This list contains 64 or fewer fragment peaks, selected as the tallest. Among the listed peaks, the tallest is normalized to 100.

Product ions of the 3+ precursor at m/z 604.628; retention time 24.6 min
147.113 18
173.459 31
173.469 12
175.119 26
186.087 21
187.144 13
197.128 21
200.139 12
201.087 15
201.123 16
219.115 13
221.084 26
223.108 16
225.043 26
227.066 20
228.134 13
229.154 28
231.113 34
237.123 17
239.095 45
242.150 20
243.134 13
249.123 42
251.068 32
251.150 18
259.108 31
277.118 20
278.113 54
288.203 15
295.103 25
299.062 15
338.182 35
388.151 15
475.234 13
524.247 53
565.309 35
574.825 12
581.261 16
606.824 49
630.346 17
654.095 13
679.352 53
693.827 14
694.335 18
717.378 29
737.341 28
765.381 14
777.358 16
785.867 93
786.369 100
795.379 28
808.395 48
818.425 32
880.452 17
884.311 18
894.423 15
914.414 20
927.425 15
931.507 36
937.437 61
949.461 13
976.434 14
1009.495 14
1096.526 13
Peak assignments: 175.119 y1 +R | 288.203 y2 +L | 777.358 y6 | 914.414 y7 +H | 693.827 y13++ | 737.341 y14++ +S | 785.867 y15++ +P | 524.247 y15+++ | 242.150 b3 +AAV | 880.452 b11-H2O | 694.335 y13++ M+1 | 786.369 y15++ M+1
ID: AAVPSGASTGVHEAC(+57.02)ELR 0.90
PTMs: carbamidomethylation on C15
Formula: C74H122N24O27S
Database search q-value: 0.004

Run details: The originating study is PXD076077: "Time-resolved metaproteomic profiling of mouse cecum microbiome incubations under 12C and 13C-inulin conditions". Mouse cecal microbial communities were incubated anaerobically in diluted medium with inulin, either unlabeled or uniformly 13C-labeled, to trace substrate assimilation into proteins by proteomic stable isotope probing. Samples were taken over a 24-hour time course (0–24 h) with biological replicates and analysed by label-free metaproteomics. Proteolysis: trypsin. Tandem mass spectra were obtained on Orbitrap Fusion by means of HCD fragmentation.